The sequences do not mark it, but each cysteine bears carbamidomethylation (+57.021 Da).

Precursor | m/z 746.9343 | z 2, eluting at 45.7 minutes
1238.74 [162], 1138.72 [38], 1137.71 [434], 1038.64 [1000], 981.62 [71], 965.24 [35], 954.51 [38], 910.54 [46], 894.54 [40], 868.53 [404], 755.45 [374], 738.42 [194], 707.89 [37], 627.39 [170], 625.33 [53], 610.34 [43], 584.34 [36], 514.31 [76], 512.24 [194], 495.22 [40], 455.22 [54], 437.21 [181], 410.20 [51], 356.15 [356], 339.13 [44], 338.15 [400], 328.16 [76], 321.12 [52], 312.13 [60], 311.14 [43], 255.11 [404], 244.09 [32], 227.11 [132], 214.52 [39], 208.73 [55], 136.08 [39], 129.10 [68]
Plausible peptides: {"KPPIYRQHAARR": "60%"}
Assigned peaks: 136.08 [immonium Y], 610.34 [y5], 738.42 [y6], 755.45 [b6]

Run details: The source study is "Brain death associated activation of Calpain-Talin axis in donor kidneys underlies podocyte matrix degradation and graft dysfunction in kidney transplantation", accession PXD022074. Sample source (organism): Homo sapiens. Recorded for this sample: run type: fraction series; material: kidney cortex biopsy, pooled; fraction: gel slice 18. The protease here was trypsin. The mass spectrometer used for acquisition was Q Exactive HF.